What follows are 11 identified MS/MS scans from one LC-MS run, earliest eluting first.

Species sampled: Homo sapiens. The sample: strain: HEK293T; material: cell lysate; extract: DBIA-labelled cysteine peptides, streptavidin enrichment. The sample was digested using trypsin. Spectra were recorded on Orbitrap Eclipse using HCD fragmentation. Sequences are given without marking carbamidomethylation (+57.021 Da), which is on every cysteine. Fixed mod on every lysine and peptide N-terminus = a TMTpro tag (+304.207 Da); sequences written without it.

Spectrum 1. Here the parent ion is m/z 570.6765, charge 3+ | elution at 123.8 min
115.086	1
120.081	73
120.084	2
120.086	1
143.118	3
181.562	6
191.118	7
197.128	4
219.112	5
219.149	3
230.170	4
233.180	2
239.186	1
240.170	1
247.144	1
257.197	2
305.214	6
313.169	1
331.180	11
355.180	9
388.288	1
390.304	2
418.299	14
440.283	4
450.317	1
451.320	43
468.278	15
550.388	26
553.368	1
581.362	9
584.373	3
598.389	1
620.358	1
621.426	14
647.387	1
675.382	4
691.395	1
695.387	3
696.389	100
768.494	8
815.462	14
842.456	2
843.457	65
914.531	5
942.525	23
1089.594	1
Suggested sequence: YLDFVFAVK
Conf.: 0.99
Could also be: none close
Fragment ions: 120.08 immonium F; 191.12 int FA-28; 219.11 int FA; 219.15 int FV-28; 247.14 int FV; 305.21 cleaved tag; 440.28 a(1); 451.32 y(1); 468.28 b(1); 550.39 y(2); 553.37 a(2); 581.36 b(2); 621.43 y(3); 696.39 b(3); 768.49 y(4); 815.46 a(4); 843.46 b(4); 914.53 a(5); 942.53 b(5); 1089.59 b(6)

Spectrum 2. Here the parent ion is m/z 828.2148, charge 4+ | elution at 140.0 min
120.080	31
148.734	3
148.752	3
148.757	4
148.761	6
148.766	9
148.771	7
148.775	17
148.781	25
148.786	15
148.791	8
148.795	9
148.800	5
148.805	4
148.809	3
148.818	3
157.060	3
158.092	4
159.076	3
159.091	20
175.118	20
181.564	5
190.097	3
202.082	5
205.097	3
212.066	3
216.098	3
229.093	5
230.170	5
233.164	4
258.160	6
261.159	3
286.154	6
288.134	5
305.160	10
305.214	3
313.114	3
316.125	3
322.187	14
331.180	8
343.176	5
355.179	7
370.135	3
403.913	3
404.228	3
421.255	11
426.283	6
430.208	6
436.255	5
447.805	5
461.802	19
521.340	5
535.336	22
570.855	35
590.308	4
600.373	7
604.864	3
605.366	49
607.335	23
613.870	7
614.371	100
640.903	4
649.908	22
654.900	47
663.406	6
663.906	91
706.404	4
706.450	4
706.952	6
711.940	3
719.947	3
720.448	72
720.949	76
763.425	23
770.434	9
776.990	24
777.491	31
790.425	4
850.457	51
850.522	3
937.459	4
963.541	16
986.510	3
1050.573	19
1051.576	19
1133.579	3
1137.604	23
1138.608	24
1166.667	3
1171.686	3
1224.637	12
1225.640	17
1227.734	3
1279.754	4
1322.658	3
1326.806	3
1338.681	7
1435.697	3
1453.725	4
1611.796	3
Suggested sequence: KNAFASVILFGTNNSSSISGVWVFR
Conf.: 0.99
Could also be: none close
Fragment ions: 120.08 immonium F; 158.09 y(1)-17; 159.08 int AS; 159.09 immonium W; 175.12 y(1); 202.08 int NS; 205.10 int FG; 216.10 int TN; 229.09 int NN; 233.16 int LF-28; 258.16 int VW-28; 261.16 int LF; 286.15 int VW; 305.16 y(2)-17; 305.21 cleaved tag; 316.13 int NNS; 322.19 y(2); 343.18 int GVW; 404.23 y(3)-17; 421.26 y(3); 426.28 b(2)^2; 430.21 int SGVW; 461.80 b(3)^2; 535.34 b(4)^2; 570.86 b(5)^2; 590.31 y(4)-17; 605.37 b(6)-18^2; 607.34 y(4); 614.37 b(6)^2; 654.90 b(7)-18^2; 663.91 b(7)^2; 706.40 y(5); 711.94 b(8)-17^2; 720.45 b(8)^2; 720.95 b(8)^2 iso1; 763.43 y(6); 776.99 b(9)^2; 777.49 b(9)^2 iso1; 850.46 y(7); 850.52 b(10)^2; 963.54 y(8); 1050.57 y(9); 1051.58 y(9) iso1; 1137.60 y(10); 1138.61 y(10) iso1; 1224.64 y(11); 1225.64 y(11) iso1; 1227.73 b(6); 1326.81 b(7); 1338.68 y(12); 1435.70 y(13)-17

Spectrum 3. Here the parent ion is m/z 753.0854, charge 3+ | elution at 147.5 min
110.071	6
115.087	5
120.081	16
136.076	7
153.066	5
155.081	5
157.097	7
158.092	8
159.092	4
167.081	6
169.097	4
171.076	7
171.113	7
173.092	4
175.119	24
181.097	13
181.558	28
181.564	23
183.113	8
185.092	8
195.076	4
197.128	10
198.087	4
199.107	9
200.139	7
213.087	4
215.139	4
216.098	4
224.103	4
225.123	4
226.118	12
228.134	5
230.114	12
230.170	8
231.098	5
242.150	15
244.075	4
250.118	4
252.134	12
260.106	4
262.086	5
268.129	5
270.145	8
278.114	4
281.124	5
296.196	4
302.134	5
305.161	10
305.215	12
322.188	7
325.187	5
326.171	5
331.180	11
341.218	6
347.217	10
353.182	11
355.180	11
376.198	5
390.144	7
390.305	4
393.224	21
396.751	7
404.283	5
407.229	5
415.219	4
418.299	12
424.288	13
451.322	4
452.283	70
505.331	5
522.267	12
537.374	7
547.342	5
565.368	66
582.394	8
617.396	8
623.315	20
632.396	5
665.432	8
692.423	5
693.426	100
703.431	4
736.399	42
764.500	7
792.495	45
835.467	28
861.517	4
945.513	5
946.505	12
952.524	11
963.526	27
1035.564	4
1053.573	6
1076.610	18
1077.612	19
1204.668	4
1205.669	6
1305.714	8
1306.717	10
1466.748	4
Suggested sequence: FIQVCTQLQVLTEAFR
Conf.: 0.99
Could also be: none close
Fragment ions: 120.08 immonium F; 158.09 y(1)-17; 175.12 y(1); 197.13 int LT-18; 200.14 int QV-28; 213.09 int TE-18; 215.14 int LT; 228.13 int QV; 230.11 int TQ; 231.10 int TE; 242.15 int IQ; 244.08 int CT-18; 260.11 int VC; 262.09 int CT; 302.13 int TEA; 305.16 y(2)-17; 305.22 cleaved tag; 322.19 y(2); 341.22 int IQV; 376.20 y(3)-17; 390.14 int CTQ; 393.22 y(3); 415.22 int LTEA; 424.29 a(1); 452.28 b(1); 522.27 y(4); 537.37 a(2); 565.37 b(2); 623.32 y(5); 665.43 a(3); 693.43 b(3); 736.40 y(6); 764.50 a(4); 792.50 b(4); 835.47 y(7); 945.51 y(8)-18; 946.51 y(8)-17; 952.52 b(5); 963.53 y(8); 1035.56 b(6)-18; 1053.57 b(6); 1076.61 y(9); 1077.61 y(9) iso1; 1204.67 y(10); 1305.71 y(11); 1306.72 y(11) iso1

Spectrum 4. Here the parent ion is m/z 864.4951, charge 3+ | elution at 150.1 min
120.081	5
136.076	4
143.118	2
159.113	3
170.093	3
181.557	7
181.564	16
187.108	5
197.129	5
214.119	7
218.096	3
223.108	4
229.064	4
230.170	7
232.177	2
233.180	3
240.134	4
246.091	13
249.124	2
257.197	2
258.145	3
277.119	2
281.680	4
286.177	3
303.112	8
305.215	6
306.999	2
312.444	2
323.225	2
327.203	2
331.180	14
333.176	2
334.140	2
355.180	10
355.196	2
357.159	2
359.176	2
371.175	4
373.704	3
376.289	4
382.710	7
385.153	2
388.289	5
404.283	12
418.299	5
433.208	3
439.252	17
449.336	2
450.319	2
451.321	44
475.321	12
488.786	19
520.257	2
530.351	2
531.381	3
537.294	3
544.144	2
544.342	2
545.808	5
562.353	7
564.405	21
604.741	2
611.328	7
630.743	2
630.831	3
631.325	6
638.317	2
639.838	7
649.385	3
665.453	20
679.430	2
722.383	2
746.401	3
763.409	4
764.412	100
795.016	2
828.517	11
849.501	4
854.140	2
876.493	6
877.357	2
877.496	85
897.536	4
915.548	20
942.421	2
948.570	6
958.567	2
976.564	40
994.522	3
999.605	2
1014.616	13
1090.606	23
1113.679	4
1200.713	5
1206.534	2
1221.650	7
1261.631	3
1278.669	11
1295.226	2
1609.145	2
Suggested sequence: VASSDLVNMGISVVSYTLK
Conf.: 0.99
Could also be: none close
Fragment ions: 136.08 immonium Y; 159.11 int SV-28; 187.11 int SV; 214.12 int VN; 218.10 int NM-28; 240.13 int GIS-18; 246.09 int NM; 258.15 int GIS; 286.18 int SVV; 303.11 int NMG; 305.22 cleaved tag; 327.20 int LVN; 376.29 a(1); 404.28 b(1); 451.32 y(1); 475.32 b(2); 544.34 b(3)-18; 562.35 b(3); 564.41 y(2); 649.39 b(4); 665.45 y(3); 746.40 b(5)-18; 764.41 b(5); 828.52 y(4); 849.50 a(6); 877.50 b(6); 897.54 y(5)-18; 915.55 y(5); 948.57 a(7); 976.56 b(7); 1014.62 y(6); 1090.61 b(8); 1113.68 y(7); 1200.71 y(8); 1221.65 b(9); 1278.67 b(10)

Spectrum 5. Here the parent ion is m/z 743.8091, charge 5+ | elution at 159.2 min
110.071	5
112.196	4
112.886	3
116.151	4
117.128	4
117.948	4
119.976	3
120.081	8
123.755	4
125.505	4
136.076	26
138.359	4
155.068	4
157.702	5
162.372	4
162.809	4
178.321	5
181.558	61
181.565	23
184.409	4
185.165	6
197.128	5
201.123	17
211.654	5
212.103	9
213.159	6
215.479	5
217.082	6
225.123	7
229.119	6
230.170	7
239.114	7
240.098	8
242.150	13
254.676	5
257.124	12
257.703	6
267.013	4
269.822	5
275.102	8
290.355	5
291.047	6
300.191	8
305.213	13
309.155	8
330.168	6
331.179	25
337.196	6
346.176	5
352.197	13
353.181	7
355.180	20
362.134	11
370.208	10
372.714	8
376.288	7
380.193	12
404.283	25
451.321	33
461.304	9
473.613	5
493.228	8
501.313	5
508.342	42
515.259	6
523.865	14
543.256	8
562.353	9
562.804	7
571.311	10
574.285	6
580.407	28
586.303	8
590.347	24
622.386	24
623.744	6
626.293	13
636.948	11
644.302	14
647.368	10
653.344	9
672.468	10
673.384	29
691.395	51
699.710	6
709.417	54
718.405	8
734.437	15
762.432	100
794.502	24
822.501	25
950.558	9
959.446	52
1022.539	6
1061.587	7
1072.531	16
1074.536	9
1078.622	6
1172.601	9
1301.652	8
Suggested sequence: VGETAPPNAYTVTDLVEYSIVIQQLSNGK
Conf.: 0.90
Could also be: none close
Fragment ions: 136.08 immonium Y; 254.68 y(2)^2; 300.19 int SIV; 305.21 cleaved tag; 309.16 int PPN; 330.17 int TDL; 370.21 int IQQ; 376.29 a(1); 380.19 int APPN; 404.28 b(1); 451.32 y(1); 461.30 b(2); 493.23 int EYSI; 508.34 y(2); 543.26 int PPNAY; 562.35 a(3); 590.35 b(3); 622.39 y(3); 644.30 int PPNAYT; 673.38 b(4)-18; 691.40 b(4); 709.42 y(4); 734.44 a(5); 762.43 b(5); 822.50 y(5); 950.56 y(6); 1061.59 y(7)-17; 1078.62 y(7)

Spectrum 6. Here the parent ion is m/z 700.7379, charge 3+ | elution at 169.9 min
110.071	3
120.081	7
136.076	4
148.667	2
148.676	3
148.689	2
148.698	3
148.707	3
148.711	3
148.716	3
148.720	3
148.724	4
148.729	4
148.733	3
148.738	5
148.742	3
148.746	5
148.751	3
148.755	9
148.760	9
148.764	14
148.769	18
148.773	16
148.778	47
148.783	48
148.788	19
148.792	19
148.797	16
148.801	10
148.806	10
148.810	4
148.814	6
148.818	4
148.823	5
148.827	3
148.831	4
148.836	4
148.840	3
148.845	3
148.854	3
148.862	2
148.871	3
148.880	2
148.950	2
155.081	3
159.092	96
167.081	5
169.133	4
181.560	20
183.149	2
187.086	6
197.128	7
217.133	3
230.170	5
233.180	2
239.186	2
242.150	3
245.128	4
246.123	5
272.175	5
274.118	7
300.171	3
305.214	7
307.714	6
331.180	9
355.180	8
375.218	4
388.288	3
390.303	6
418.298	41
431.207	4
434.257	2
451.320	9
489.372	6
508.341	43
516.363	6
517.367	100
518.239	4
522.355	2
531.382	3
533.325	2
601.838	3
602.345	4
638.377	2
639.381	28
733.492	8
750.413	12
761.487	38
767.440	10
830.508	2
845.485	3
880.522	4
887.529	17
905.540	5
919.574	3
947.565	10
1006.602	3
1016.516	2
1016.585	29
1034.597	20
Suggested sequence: LVPFWSWLQMGK
Conf.: 0.99
Could also be: none close
Fragment ions: 120.08 immonium F; 159.09 immonium W; 169.13 int VP-28; 197.13 int VP; 217.13 int PF-28; 242.15 int LQ; 245.13 int PF; 246.12 int WS-28; 272.18 int WL-28; 274.12 int WS; 300.17 int WL; 305.21 cleaved tag; 390.30 a(1); 418.30 b(1); 431.21 int PFW; 451.32 y(1); 489.37 a(2); 508.34 y(2); 517.37 b(2); 518.24 int PFWS; 639.38 y(3); 733.49 a(4); 750.41 y(4)-17; 761.49 b(4); 767.44 y(4); 880.52 y(5); 919.57 a(5); 947.57 b(5); 1006.60 a(6); 1016.59 b(6)-18; 1034.60 b(6)

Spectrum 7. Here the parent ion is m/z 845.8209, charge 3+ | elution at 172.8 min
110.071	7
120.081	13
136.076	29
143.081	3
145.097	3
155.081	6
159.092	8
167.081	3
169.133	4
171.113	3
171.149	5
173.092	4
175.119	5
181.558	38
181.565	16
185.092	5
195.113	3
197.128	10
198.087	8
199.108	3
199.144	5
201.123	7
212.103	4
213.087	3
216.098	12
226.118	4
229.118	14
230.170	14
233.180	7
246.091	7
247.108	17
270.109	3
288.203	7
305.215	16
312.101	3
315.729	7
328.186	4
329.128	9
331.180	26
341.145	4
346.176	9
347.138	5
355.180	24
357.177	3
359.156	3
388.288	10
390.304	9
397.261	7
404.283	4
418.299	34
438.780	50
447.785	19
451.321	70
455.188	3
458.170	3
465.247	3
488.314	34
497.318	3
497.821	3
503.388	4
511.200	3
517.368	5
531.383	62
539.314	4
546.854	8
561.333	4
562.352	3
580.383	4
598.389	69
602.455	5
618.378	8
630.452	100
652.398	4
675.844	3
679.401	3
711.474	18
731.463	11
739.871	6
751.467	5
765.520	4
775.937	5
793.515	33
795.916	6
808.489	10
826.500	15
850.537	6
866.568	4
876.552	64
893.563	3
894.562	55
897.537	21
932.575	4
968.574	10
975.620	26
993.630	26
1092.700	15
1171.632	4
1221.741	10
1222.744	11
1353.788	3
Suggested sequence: LIVYTVVEMNTAADIFK
Conf.: 0.99
Could also be: none close
Fragment ions: 120.08 immonium F; 136.08 immonium Y; 143.08 int AA; 145.10 int TA-28; 155.08 int TA-18; 171.15 int VV-28; 173.09 int TA; 198.09 int NT-18; 199.14 int VV; 201.12 int TV; 216.10 int NT; 229.12 int VE; 246.09 int MN; 305.22 cleaved tag; 328.19 int VVE; 329.13 int MNT-18; 347.14 int MNT; 359.16 int TAAD; 390.30 a(1); 418.30 b(1); 451.32 y(1); 503.39 a(2); 531.38 b(2); 598.39 y(2); 602.46 a(3); 630.45 b(3); 711.47 y(3); 765.52 a(4); 793.52 b(4); 808.49 y(4)-18; 826.50 y(4); 866.57 a(5); 876.55 b(5)-18; 894.56 b(5); 897.54 y(5); 968.57 y(6); 975.62 b(6)-18; 993.63 b(6); 1092.70 b(7); 1221.74 b(8); 1222.74 b(8) iso1

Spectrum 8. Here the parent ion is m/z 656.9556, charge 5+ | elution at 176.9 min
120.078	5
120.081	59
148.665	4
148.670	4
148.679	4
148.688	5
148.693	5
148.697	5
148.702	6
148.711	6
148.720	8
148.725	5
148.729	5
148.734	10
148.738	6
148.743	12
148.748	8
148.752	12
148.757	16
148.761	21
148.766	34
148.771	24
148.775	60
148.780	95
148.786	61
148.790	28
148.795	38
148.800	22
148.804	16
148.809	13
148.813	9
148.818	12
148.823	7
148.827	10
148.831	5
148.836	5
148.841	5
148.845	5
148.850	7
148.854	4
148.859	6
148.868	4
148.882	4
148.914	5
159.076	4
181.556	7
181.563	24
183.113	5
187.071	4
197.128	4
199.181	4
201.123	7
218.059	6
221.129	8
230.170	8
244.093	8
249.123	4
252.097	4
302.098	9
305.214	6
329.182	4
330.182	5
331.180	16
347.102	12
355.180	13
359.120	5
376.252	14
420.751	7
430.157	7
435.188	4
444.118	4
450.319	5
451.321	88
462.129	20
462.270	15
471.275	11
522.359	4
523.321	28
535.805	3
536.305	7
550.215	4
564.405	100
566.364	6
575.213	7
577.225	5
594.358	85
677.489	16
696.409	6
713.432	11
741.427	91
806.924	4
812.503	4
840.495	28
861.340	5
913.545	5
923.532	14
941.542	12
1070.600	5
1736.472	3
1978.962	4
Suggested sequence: AFAFVTFADDQIAQSLCGEDLIIK
Conf.: 0.90
Could also be: none close
Fragment ions: 120.08 immonium F; 302.10 int ADD; 305.21 cleaved tag; 329.18 int QSL; 347.10 int CGE; 359.12 int DDQ; 376.25 b(1); 430.16 int ADDQ; 435.19 int TFAD; 451.32 y(1); 462.13 int CGED; 523.32 b(2); 564.41 y(2); 566.36 a(3); 594.36 b(3); 677.49 y(3); 713.43 a(4); 741.43 b(4); 812.50 a(5); 840.50 b(5); 913.55 a(6); 923.53 b(6)-18; 941.54 b(6); 1070.60 b(7)-18

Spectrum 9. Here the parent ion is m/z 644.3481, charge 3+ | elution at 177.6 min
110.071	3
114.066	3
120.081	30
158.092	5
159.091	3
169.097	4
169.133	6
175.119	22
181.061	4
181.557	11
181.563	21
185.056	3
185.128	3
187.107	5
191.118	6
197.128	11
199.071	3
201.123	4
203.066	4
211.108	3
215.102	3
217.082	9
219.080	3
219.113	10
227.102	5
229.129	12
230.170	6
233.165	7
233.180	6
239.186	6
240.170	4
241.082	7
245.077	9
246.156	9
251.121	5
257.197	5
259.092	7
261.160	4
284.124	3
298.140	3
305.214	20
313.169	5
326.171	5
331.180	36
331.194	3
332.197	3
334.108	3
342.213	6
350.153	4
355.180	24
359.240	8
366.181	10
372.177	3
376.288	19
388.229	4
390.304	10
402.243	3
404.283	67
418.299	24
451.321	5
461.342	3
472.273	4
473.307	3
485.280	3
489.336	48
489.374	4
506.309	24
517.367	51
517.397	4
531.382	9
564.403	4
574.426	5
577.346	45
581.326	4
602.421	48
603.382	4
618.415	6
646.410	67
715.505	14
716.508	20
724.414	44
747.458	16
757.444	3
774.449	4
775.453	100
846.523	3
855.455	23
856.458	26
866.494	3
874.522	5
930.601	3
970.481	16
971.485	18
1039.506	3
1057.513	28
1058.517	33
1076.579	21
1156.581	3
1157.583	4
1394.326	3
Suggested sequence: VIEEVSDMFAFIAR
Conf.: 0.99
Could also be: none close
Fragment ions: 120.08 immonium F; 158.09 y(1)-17; 169.10 int VS-18; 175.12 y(1); 185.06 int SD-18; 185.13 int IA; 187.11 int VS; 191.12 int FA-28; 203.07 int SD; 219.11 int FA; 229.13 y(2)-17; 233.17 int FI-28; 241.08 int EE-18; 246.16 y(2); 259.09 int EE; 261.16 int FI; 305.21 cleaved tag; 332.20 int AFI; 334.11 int SDM; 342.21 y(3)-17; 350.15 int MFA; 359.24 y(3); 366.18 int FAF; 372.18 int IEE; 376.29 a(1); 404.28 b(1); 489.37 a(2); 506.31 y(4); 517.37 b(2); 577.35 y(5); 618.42 a(3); 646.41 b(3); 724.41 y(6); 747.46 a(4); 757.44 b(4)-18; 775.45 b(4); 846.52 a(5); 855.46 y(7); 874.52 b(5); 970.48 y(8); 971.49 y(8) iso1; 1039.51 y(9)-18; 1057.51 y(9); 1058.52 y(9) iso1; 1076.58 b(7); 1156.58 y(10)

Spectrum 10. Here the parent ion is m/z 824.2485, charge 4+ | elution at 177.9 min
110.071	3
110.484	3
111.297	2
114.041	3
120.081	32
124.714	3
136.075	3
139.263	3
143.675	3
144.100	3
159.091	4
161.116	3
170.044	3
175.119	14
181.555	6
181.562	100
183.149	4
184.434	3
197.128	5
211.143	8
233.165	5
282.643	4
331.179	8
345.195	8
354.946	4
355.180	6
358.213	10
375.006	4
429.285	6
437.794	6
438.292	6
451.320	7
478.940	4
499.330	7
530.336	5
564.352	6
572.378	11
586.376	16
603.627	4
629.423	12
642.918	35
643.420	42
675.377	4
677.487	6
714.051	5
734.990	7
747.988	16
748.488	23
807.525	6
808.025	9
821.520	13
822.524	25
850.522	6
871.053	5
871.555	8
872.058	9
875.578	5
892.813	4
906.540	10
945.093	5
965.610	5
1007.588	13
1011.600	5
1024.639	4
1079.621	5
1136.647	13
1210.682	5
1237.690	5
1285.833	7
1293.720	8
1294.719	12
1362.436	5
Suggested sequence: KHPSLIPLFVFIGTGATGATLYLLR
Conf.: 0.90
Could also be: none close
Fragment ions: 110.07 immonium H; 120.08 immonium F; 136.08 immonium Y; 175.12 y(1); 358.21 int PLF; 437.79 b(2)^2; 438.29 b(2)^2 iso1; 564.35 y(4); 586.38 b(5)^2; 642.92 b(6)^2; 643.42 b(6)^2 iso1; 747.99 b(8)^2; 748.49 b(8)^2 iso1; 821.52 b(9)^2; 871.05 b(10)^2; 871.56 b(10)^2 iso1; 872.06 b(10)^2 iso2; 906.54 y(8); 1007.59 y(9); 1293.72 y(13)

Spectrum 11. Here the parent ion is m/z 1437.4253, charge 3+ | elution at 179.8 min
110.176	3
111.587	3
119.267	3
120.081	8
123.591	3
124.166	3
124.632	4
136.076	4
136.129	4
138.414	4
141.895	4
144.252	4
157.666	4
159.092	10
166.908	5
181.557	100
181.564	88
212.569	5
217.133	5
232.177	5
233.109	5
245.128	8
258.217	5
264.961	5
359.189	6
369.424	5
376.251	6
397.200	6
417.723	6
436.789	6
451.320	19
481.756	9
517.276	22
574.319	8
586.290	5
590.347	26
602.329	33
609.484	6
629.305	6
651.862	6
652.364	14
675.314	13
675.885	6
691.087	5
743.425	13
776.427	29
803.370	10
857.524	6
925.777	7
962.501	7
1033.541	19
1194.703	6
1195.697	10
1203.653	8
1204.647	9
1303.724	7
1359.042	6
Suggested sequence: AVDWWALGVLIYEMAAGYPPFFADQPIQIYEK
Conf.: 0.90
Could also be: none close
Fragment ions: 120.08 immonium F; 136.08 immonium Y; 159.09 immonium W; 376.25 b(1); 451.32 y(1); 590.35 b(3); 675.31 int PPFFAD; 743.43 y(3); 776.43 b(4); 962.50 b(5); 1033.54 b(6); 1194.70 y(7); 1203.65 b(8); 1204.65 b(8) iso1